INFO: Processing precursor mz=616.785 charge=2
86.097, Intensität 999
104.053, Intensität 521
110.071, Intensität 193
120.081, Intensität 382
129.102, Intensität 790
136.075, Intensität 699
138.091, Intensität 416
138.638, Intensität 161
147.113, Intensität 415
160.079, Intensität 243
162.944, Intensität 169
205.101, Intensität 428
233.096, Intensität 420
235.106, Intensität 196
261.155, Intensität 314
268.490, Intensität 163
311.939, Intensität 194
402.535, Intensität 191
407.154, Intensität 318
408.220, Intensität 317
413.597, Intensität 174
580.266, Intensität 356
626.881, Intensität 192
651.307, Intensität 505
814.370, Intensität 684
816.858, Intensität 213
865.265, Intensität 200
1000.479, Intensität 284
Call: MTSVYAGDFNK
Confidence: 99%
Competing matches: nothing close
PTMs: none
Calculated mass: 1231.5543 Da
Intensity explained: 65%
Bond coverage: 7 of 10
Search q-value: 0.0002
Residues the ladder does not order: M1-T2, S3-V4, G7-D8
Peak annotations: 129.10 -> y1-H2O; 136.08 -> Imm-Y; 814.37 -> y7; 104.05 -> Imm-M; 651.31 -> y6; 205.10 -> a2; 233.10 -> b2; 147.11 -> y1; 120.08 -> Imm-F; 580.27 -> y5; 407.15 -> int(YAGD); 408.22 -> y3; 261.16 -> y2; 1000.48 -> y9; 235.11 -> int(YA)

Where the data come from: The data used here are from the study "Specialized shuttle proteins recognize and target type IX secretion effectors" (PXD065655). The sample was sourced from Flavobacterium johnsoniae. Sample details: strain: CJ1827 (streptomycin-resistant derivative of ATCC 17061); material: cell lysate; medium: Casitone Yeast Extract (CYE); extract: anti-GFP co-immunoprecipitation after DSSO cross-linking. The peptides come from proteins digested with trypsin. Acquired on Q Exactive Plus. These are deconvoluted peaks, so an ion of higher charge, the precursor included, can appear at its 1+ m/z.